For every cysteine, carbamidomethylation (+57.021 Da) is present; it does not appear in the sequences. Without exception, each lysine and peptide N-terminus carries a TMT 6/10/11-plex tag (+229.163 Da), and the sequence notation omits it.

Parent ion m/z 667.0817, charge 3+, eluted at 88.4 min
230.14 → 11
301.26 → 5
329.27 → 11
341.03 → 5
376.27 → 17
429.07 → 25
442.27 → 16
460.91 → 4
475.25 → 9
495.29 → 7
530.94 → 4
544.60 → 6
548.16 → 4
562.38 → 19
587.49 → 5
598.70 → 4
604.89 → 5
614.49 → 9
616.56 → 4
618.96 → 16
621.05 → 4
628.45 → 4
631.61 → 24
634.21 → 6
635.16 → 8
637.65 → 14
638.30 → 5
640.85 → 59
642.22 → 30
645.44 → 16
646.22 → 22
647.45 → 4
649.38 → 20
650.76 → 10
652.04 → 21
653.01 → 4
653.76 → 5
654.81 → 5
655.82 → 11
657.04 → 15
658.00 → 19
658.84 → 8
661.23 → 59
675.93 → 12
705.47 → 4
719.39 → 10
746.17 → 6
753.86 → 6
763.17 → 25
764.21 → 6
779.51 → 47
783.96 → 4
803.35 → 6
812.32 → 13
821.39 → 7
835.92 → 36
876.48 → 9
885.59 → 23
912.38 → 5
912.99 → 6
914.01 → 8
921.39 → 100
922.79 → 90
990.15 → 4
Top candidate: VIPLRESVLNSSVK (0.99)
Modifications: only the fixed ones
Chemical formula: C84[13C]8H161N21[15N]2O25
Calculated mass: 1998.2243 Da
Precursor mass error: -0.5 ppm
Bond coverage: 8 of 13
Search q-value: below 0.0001
Residues whose order the peaks leave open: P3-V8
Peak annotations:
230.14 → 11 = unknown
301.26 → 5 = a1+
329.27 → 11 = b1+
341.03 → 5 = unknown
376.27 → 17 = y1+
429.07 → 25 = unknown
442.27 → 16 = b2+
460.91 → 4 = unknown
475.25 → 9 = y2+
495.29 → 7 = unknown
530.94 → 4 = unknown
544.60 → 6 = unknown
548.16 → 4 = unknown
562.38 → 19 = y3+
587.49 → 5 = unknown
598.70 → 4 = unknown
604.89 → 5 = unknown
614.49 → 9 = unknown
616.56 → 4 = unknown
618.96 → 16 = b9++
621.05 → 4 = unknown
628.45 → 4 = unknown
631.61 → 24 = unknown
634.21 → 6 = unknown
635.16 → 8 = unknown
637.65 → 14 = unknown
638.30 → 5 = unknown
640.85 → 59 = unknown
642.22 → 30 = unknown
645.44 → 16 = unknown
646.22 → 22 = unknown
647.45 → 4 = unknown
649.38 → 20 = y4+
650.76 → 10 = unknown
652.04 → 21 = unknown
653.01 → 4 = unknown
653.76 → 5 = unknown
654.81 → 5 = unknown
655.82 → 11 = unknown
657.04 → 15 = unknown
658.00 → 19 = unknown
658.84 → 8 = unknown
661.23 → 59 = precursor-H2O+++
675.93 → 12 = b10++
705.47 → 4 = unknown
719.39 → 10 = b11++
746.17 → 6 = unknown
753.86 → 6 = unknown
763.17 → 25 = b12++
764.21 → 6 = unknown
779.51 → 47 = y12++
783.96 → 4 = unknown
803.35 → 6 = unknown
812.32 → 13 = b13++
821.39 → 7 = unknown
835.92 → 36 = y13++
876.48 → 9 = y6+
885.59 → 23 = unknown
912.38 → 5 = unknown
912.99 → 6 = unknown
914.01 → 8 = unknown
921.39 → 100 = unknown
922.79 → 90 = unknown
990.15 → 4 = unknown

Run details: Source organism: Mus musculus. Digestion: trypsin. Dissociation method: CID. Fragment masses are of low resolution, good to about 0.5 m/z.